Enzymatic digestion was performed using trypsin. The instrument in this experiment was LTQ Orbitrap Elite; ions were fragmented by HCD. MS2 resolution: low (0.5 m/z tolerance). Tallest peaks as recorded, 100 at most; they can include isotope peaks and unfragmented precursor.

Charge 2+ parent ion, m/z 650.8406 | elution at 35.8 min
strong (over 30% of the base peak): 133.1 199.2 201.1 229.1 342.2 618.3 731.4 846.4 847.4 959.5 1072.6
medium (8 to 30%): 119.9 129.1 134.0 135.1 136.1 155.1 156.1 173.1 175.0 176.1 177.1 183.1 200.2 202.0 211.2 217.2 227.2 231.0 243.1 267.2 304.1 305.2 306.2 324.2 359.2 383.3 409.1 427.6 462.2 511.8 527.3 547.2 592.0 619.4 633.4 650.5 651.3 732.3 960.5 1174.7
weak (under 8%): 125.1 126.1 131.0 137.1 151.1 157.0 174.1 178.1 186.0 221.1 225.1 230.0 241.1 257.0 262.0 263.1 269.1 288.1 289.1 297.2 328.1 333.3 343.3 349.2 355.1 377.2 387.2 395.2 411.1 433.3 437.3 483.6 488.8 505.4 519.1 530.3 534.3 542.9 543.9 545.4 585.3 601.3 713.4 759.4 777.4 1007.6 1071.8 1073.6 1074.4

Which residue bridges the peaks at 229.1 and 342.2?
That is a gap of 113.1, so it matches leucine or isoleucine (L/I) (residue mass 113.1).

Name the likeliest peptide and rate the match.
1. EVLIDIANEER, confident, 99%

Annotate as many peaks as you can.
175.0 -> y1, 201.1 -> a2, 211.2 -> b2-H2O, 229.1 -> b2, 304.1 -> y2, 324.2 -> b3-H2O, 342.2 -> b3, 433.3 -> y3, 437.3 -> b4-H2O, 530.3 -> y4-NH3, 547.2 -> y4, 601.3 -> y5-NH3, 618.3 -> y5, 619.4 -> y5 isotope, 713.4 -> y6-H2O, 731.4 -> y6, 732.3 -> y6 isotope, 846.4 -> y7, 847.4 -> y7 isotope, 959.5 -> y8, 960.5 -> y8 isotope, 1072.6 -> y9, 1073.6 -> y9 isotope

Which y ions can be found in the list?
y1, y2, y3, y4, y5, y6, y7, y8 and y9.